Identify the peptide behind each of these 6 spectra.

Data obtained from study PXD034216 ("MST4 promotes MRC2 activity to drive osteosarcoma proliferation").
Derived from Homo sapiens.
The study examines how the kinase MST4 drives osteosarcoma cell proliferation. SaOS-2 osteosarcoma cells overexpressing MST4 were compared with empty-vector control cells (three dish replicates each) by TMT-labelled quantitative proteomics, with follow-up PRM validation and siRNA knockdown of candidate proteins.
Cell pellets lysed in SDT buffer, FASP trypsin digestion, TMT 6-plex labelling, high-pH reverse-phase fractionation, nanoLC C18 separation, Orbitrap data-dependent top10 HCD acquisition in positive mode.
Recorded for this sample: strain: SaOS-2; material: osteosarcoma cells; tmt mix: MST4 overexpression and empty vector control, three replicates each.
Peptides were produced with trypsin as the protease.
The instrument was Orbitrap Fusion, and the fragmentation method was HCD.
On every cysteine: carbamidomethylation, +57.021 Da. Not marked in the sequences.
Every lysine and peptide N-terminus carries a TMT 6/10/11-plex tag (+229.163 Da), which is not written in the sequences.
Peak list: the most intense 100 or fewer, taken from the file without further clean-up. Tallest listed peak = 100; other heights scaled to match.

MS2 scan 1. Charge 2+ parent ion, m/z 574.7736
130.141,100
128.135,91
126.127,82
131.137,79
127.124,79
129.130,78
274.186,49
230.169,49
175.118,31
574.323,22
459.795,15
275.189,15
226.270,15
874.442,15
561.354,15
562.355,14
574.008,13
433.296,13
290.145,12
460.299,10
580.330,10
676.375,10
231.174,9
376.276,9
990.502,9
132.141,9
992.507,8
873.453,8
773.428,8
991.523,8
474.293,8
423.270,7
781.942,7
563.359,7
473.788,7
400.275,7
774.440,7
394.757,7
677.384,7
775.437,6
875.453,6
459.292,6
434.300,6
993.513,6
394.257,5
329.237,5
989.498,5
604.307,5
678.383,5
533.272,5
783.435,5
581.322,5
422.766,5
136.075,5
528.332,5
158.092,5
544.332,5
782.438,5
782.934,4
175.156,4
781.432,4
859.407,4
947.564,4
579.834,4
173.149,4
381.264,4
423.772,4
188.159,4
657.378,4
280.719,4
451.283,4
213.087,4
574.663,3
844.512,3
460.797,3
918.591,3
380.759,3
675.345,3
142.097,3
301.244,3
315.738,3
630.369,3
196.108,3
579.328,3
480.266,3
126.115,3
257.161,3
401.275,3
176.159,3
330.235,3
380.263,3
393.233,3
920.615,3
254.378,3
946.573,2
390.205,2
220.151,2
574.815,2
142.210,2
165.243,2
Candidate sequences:
* YSTYDDR: 0.90
Labelled peaks:
m/z 126.115: tag reporter
m/z 126.127: tag reporter
m/z 127.124: tag reporter
m/z 128.135: tag reporter
m/z 129.130: tag reporter
m/z 130.141: tag reporter
m/z 131.137: tag reporter
m/z 132.141: tag reporter iso1
m/z 136.075: imm Y
m/z 158.092: y(1)-NH3
m/z 175.118: y(1)
m/z 230.169: intact tag
m/z 231.174: intact tag iso1
m/z 290.145: y(2)
m/z 393.233: b(1)
m/z 480.266: b(2)
m/z 581.322: b(3)
m/z 859.407: b(5)

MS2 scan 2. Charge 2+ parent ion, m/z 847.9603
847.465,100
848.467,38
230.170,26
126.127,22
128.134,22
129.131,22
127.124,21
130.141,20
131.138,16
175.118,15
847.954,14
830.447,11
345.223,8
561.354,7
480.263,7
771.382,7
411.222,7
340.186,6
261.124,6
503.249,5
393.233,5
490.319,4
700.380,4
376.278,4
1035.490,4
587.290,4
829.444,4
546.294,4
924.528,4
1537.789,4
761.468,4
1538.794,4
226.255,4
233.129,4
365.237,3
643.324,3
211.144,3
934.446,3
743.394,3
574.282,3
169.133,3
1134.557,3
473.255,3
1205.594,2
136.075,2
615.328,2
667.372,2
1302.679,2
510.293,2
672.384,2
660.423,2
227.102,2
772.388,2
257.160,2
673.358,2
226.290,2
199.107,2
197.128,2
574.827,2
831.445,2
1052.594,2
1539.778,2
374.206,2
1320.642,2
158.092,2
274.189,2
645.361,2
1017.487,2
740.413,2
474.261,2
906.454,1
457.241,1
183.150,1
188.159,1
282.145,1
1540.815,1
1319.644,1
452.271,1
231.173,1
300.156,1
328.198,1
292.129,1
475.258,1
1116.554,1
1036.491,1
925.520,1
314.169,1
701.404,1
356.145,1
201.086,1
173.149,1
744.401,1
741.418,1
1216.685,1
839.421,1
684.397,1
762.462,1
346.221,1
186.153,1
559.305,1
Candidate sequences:
* YSYQYTVANK: 0.99
Labelled peaks:
m/z 126.127: tag reporter
m/z 127.124: tag reporter
m/z 128.134: tag reporter
m/z 129.131: tag reporter
m/z 130.141: tag reporter
m/z 131.138: tag reporter
m/z 136.075: imm Y
m/z 230.170: intact tag
m/z 231.173: intact tag iso1
m/z 365.237: a(1)
m/z 376.278: y(1)
m/z 393.233: b(1)
m/z 452.271: a(2)
m/z 480.263: b(2)
m/z 490.319: y(2)
m/z 561.354: y(3)
m/z 615.328: a(3)
m/z 643.324: b(3)
m/z 660.423: y(4)
m/z 743.394: a(4)
m/z 744.401: a(4) iso1
m/z 761.468: y(5)
m/z 771.382: b(4)
m/z 772.388: b(4) iso1
m/z 847.954: precursor++
m/z 906.454: a(5)
m/z 924.528: y(6)
m/z 934.446: b(5)
m/z 1017.487: b(6)-H2O
m/z 1035.490: b(6)
m/z 1036.491: b(6) iso1
m/z 1052.594: y(7)
m/z 1116.554: b(7)-H2O
m/z 1134.557: b(7)
m/z 1205.594: b(8)
m/z 1302.679: y(9)
m/z 1319.644: b(9)
m/z 1320.642: b(9) iso1

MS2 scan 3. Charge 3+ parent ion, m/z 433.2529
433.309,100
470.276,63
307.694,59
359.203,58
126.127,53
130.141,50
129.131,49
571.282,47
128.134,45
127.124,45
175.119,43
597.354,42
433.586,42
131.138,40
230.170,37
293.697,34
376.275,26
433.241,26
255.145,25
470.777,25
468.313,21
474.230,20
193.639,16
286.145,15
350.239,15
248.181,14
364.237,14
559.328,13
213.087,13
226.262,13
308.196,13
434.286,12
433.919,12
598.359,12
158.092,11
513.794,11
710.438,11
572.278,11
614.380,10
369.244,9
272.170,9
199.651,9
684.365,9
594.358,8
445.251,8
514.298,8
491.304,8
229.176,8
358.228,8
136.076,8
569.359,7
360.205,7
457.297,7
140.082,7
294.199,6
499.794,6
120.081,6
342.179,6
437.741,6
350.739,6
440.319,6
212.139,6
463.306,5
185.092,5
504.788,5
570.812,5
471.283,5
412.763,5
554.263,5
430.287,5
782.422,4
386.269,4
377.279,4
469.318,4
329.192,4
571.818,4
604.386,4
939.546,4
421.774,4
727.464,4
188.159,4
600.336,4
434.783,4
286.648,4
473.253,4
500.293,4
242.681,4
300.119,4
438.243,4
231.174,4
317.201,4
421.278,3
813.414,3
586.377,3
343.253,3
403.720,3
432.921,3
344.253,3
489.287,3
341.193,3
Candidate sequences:
* RVELPDSPR: 0.99
Labelled peaks:
m/z 126.127: tag reporter
m/z 127.124: tag reporter
m/z 128.134: tag reporter
m/z 129.131: tag reporter
m/z 130.141: tag reporter
m/z 131.138: tag reporter
m/z 158.092: y(1)-NH3
m/z 175.119: y(1)
m/z 185.092: int(SP)
m/z 193.639: b(1)++
m/z 213.087: int(PD)
m/z 230.170: intact tag
m/z 231.174: intact tag iso1
m/z 255.145: y(2)-NH3
m/z 272.170: y(2)
m/z 286.145: y(5)++
m/z 286.648: y(5)++ iso1
m/z 300.119: int(PDS)
m/z 307.694: b(3)++
m/z 308.196: b(3)++ iso1
m/z 341.193: y(3)-H2O
m/z 342.179: y(3)-NH3
m/z 359.203: y(3)
m/z 360.205: y(3) iso1
m/z 364.237: b(4)++
m/z 386.269: b(1)
m/z 412.763: b(5)++
m/z 468.313: b(2)-NH3
m/z 469.318: b(2)-NH3 iso1
m/z 470.276: b(6)++
m/z 470.777: b(6)++ iso1
m/z 471.283: b(6)++ iso2
m/z 474.230: y(4)
m/z 504.788: b(7)-H2O++
m/z 513.794: b(7)++
m/z 514.298: b(7)++ iso1
m/z 571.282: y(5)
m/z 597.354: b(3)-NH3
m/z 598.359: b(3)-NH3 iso1
m/z 614.380: b(3)
m/z 684.365: y(6)
m/z 710.438: b(4)-NH3
m/z 727.464: b(4)
m/z 813.414: y(7)
m/z 939.546: b(6)

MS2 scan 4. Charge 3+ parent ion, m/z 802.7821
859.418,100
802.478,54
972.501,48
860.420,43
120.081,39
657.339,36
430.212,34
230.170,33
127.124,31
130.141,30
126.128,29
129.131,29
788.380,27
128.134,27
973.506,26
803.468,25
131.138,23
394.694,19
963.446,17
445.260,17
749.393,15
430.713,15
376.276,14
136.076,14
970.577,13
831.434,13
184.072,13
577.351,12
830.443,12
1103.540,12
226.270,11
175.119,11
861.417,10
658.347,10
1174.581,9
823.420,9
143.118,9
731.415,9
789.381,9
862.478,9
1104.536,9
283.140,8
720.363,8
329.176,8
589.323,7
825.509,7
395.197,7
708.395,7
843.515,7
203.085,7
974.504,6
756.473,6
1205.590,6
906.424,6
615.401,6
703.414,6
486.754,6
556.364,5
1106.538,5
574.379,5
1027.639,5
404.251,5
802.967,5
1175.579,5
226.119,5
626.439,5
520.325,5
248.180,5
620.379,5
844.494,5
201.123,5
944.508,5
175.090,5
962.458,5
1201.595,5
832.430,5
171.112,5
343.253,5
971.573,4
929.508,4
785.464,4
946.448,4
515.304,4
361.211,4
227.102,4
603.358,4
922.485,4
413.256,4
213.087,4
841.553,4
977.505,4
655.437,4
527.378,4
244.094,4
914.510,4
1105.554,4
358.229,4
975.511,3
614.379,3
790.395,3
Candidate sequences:
* IVNVTSLATEGGLVDMGGSK: 0.90
Labelled peaks:
m/z 126.128: tag reporter
m/z 127.124: tag reporter
m/z 128.134: tag reporter
m/z 129.131: tag reporter
m/z 130.141: tag reporter
m/z 131.138: tag reporter
m/z 230.170: intact tag
m/z 343.253: b(1)
m/z 376.276: y(1)
m/z 520.325: y(3)
m/z 556.364: b(3)
m/z 577.351: y(4)
m/z 655.437: b(4)
m/z 708.395: y(5)
m/z 756.473: b(5)
m/z 823.420: y(6)
m/z 825.509: b(6)-H2O
m/z 843.515: b(6)
m/z 922.485: y(7)
m/z 1027.639: b(8)

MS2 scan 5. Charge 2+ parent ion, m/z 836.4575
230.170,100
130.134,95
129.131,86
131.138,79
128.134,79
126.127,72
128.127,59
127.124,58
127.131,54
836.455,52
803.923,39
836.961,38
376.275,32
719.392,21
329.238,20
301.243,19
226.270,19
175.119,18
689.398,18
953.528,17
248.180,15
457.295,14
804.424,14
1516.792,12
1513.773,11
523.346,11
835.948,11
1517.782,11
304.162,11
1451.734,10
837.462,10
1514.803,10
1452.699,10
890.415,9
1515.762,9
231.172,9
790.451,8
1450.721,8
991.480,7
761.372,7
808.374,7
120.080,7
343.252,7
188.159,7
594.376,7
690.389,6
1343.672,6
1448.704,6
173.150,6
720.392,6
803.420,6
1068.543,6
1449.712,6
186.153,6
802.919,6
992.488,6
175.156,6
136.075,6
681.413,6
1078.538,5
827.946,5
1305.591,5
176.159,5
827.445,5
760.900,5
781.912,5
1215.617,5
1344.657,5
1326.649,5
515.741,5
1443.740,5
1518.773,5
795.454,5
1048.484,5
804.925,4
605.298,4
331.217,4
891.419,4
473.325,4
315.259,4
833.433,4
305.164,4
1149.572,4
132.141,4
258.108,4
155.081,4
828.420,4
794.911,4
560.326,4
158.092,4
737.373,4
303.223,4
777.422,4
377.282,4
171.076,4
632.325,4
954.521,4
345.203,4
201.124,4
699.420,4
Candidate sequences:
* VQFDGTNSAFK: 0.99
Labelled peaks:
m/z 120.080: imm F
m/z 126.127: tag reporter
m/z 127.124: tag reporter
m/z 127.131: tag reporter
m/z 128.127: tag reporter
m/z 128.134: tag reporter
m/z 129.131: tag reporter
m/z 130.134: tag reporter
m/z 131.138: tag reporter
m/z 132.141: tag reporter iso1
m/z 230.170: intact tag
m/z 231.172: intact tag iso1
m/z 301.243: a(1)
m/z 329.238: b(1)
m/z 376.275: y(1)
m/z 377.282: y(1) iso1
m/z 457.295: b(2)
m/z 523.346: y(2)
m/z 594.376: y(3)
m/z 681.413: y(4)
m/z 719.392: b(4)
m/z 720.392: b(4) iso1
m/z 795.454: y(5)
m/z 827.445: precursor-H2O++
m/z 827.946: precursor-H2O++ iso1
m/z 836.455: precursor++
m/z 836.961: precursor++ iso1
m/z 837.462: precursor++ iso2
m/z 953.528: y(7)
m/z 1068.543: y(8)
m/z 1078.538: b(8)
m/z 1149.572: b(9)
m/z 1215.617: y(9)
m/z 1326.649: y(10)-NH3
m/z 1343.672: y(10)

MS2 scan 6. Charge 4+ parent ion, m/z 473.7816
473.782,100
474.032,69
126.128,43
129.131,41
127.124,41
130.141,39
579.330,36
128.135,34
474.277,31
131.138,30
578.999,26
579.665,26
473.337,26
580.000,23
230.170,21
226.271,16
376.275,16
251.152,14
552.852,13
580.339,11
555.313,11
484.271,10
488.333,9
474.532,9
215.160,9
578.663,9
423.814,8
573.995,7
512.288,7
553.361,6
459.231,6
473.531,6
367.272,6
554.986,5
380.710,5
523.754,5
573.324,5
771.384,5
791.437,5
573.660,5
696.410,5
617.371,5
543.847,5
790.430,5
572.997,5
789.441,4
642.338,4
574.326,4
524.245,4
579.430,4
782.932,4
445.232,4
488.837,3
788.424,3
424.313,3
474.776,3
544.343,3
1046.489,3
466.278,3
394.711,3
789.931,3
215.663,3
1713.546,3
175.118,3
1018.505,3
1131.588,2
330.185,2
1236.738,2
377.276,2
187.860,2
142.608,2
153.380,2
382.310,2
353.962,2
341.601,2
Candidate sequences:
* RDASEEELKK: 0.99
Labelled peaks:
m/z 126.128: tag reporter
m/z 127.124: tag reporter
m/z 128.135: tag reporter
m/z 129.131: tag reporter
m/z 130.141: tag reporter
m/z 131.138: tag reporter
m/z 230.170: intact tag
m/z 251.152: b(2)++
m/z 330.185: b(4)++
m/z 367.272: y(2)++
m/z 376.275: y(1)
m/z 377.276: y(1) iso1
m/z 394.711: b(5)++
m/z 423.814: y(3)++
m/z 424.313: y(3)++ iso1
m/z 459.231: b(6)++
m/z 473.782: precursor++++
m/z 474.032: precursor++++ iso1
m/z 484.271: b(2)-NH3
m/z 488.333: y(4)++
m/z 488.837: y(4)++ iso1
m/z 523.754: b(7)++
m/z 543.847: y(5)-H2O++
m/z 552.852: y(5)++
m/z 555.313: b(3)-NH3
m/z 617.371: y(6)++
m/z 642.338: b(4)-NH3
m/z 696.410: y(8)++
m/z 771.384: b(5)-NH3
m/z 788.424: b(5)
m/z 1018.505: a(7)
m/z 1046.489: b(7)